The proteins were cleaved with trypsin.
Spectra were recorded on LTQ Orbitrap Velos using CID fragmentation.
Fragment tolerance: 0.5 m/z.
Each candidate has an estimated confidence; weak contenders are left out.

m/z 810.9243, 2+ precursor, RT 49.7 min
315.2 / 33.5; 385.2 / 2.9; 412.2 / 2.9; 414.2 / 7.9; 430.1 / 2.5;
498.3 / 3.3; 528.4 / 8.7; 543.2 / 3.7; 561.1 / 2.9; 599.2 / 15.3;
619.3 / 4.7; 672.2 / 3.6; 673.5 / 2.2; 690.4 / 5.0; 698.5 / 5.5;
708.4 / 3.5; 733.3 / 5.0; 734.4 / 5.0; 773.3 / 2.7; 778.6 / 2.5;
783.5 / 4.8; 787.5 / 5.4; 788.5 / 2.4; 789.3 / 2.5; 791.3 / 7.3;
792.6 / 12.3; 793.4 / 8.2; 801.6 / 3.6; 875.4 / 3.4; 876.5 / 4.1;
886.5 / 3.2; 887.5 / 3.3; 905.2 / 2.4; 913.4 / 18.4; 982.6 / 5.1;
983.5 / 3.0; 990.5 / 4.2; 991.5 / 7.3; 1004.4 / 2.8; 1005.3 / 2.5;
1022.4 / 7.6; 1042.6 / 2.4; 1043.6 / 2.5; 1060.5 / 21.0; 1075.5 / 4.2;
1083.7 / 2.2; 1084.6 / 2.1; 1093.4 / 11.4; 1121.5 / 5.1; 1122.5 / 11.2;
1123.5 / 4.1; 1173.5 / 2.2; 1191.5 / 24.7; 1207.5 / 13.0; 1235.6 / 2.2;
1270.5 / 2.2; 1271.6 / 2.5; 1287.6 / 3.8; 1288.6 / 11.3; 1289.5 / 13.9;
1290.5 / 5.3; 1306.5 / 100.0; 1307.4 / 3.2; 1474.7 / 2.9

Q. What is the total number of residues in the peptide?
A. Length: 16 residues.

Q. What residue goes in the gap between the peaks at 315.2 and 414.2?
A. Here the gap is 99.0, a match for valine (V) with its residue mass of 99.1.

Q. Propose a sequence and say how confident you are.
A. GTTAVMFTNVANVPAK
Posterior probability: 95%
Also possible: GTTAVMFVNTANVPAK (5%)
Different peptides fit this precursor.

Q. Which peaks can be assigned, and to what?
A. 315.2 y(3), 412.2 b(5)-H2O, 414.2 y(4), 430.1 b(5), 528.4 y(5), 543.2 b(6)-H2O, 561.1 b(6), 599.2 y(6), 690.4 b(7)-H2O, 698.5 y(7), 708.4 b(7), 791.3 b(8)-H2O, 913.4 y(9), 1004.4 b(10)-H2O, 1022.4 b(10), 1043.6 y(10)-NH3, 1060.5 y(10), 1075.5 b(11)-H2O, 1093.4 b(11), 1173.5 y(11)-H2O, 1191.5 y(11), 1207.5 b(12), 1288.6 b(13)-H2O, 1289.5 b(13)-NH3, 1306.5 b(13), 1307.4 b(13) isotope, 1474.7 b(15)